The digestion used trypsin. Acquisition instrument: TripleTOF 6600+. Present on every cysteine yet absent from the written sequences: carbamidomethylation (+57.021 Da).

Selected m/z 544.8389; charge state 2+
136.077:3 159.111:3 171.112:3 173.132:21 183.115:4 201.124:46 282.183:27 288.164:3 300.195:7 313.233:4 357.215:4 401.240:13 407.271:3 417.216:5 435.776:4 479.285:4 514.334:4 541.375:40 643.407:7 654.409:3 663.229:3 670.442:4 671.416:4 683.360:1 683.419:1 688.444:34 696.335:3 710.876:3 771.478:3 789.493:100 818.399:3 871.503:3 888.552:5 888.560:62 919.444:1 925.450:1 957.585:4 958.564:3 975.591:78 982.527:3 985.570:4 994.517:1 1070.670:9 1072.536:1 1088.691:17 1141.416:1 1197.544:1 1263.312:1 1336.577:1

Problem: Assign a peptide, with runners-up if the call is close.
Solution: ISVTFPLLAK
Probability: 99%

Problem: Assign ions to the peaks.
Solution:
y7+	789.493
y9+	975.591
b2+	201.124
y5+	541.375
y6+	688.444
b3-H2O+	282.183
a2+	173.132
b4+	401.240
b3+	300.195
y8+	888.552
y6-NH3+	671.416
b2-H2O+	183.115
y8-H2O++	435.776
y9-H2O++	479.285
y9-H2O+	957.585
y7-H2O+	771.478
y9-NH3+	958.564

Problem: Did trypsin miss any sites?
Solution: No.

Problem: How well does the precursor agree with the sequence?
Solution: Since the calculated m/z is 544.8393, the error works out to -0.8 ppm.

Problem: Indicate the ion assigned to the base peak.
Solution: m/z 789.493 = y7+; the last 7 residues (TFPLLAK), charge 1+.